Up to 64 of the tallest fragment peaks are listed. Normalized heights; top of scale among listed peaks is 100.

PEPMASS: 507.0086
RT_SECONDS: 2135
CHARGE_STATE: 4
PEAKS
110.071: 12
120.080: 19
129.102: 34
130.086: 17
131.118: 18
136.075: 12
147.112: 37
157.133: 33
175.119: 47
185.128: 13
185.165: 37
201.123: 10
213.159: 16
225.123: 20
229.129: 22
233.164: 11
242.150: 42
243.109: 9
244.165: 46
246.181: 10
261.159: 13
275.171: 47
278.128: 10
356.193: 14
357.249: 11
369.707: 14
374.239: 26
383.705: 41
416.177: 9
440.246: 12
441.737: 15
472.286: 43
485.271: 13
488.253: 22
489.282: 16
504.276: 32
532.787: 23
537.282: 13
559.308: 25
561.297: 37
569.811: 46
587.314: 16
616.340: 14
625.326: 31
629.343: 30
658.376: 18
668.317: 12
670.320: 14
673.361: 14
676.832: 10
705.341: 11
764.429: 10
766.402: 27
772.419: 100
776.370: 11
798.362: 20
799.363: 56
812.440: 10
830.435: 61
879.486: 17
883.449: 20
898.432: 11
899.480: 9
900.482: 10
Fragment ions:
Imm-H	110.071
y1-H2O	129.102
y1-NH3	130.086
y1	147.112
y2-NH3	201.123
int(QGG)	243.109
y3	275.171
int(IQGG)	356.193
y4	374.239
b6++	383.705
b7++	440.246
y5-NH3	485.271
b8++	504.276
b9++	532.787
b10++	561.297
y6	616.340
b11++	625.326
b5	629.343
b12-NH3++	668.317
y7	673.361
b12++	676.832
b13++	705.341
b6	766.402
y8	776.370
b7	879.486
Best match: MREIVHIQGGQCGNQVGAK
Probability: 99%
Modifications: none | Elemental formula: C83H141N29O26S2 | Monoisotopic mass: 2024.0044 Da | Share of listed intensity explained: 37% | Cleavages seen: 12 of 18 | Residues the ladder does not order: M1-V5, N14-Q15, G17-A18

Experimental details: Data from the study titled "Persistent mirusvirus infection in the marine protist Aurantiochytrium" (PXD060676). The study asks whether two mirusvirus-like genomic elements in the marine protist Aurantiochytrium limacinum, an episome (AurliV-1) and a chromosomal integrant (AurliV-2), are expressed and produce virions. Proteomes of cells grown in standard medium and under starvation were compared by label-free DDA and DIA LC-MS/MS to detect and quantify viral proteins. Sample details: organism: Aurantiochytrium limacinum; strain: ATCC MYA-1381. Protease: trypsin. Fragmentation by HCD; spectra measured on Orbitrap Fusion Lumos.